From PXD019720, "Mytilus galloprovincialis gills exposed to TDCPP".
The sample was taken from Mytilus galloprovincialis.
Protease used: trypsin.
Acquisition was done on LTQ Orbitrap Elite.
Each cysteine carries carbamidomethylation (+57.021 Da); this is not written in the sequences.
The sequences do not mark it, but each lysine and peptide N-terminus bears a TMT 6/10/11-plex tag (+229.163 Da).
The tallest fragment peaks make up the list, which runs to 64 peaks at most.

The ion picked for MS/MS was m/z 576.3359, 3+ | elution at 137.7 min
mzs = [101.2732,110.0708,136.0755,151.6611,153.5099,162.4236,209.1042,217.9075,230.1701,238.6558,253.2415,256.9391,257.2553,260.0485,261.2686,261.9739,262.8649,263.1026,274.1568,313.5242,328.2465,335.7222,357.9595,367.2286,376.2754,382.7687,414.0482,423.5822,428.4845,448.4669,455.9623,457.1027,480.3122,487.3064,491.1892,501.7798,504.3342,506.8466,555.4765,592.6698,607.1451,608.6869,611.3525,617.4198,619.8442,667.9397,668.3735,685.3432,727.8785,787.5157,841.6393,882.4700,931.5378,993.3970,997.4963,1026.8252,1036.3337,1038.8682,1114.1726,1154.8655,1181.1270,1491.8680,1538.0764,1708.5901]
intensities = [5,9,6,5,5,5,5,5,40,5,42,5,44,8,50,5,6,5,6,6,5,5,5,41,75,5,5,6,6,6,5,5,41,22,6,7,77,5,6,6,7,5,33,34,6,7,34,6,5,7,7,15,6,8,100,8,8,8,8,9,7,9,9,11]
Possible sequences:
1. HLMGVDDLLQK (prob. 0.99)
Mods: only the fixed ones | Formula: C71[13C]8H133N17[15N]2O21S | Calculated monoisotopic mass: 1725.9853 Da | Share of listed intensity explained: 54% | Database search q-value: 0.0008 | Precursor neutral mass: 1725.986 Da | Residues the ladder does not order: V5-D6
Peak assignments:
ion	m/z
y1	376.2754
y2	504.3342
y3	617.4198
b1	367.2286
b2	480.3122
b3	611.3525
b4	668.3735
b6	882.4700
b7	997.4963
y2-NH3	487.3064
imm(H)	110.0708
intact tag	230.1701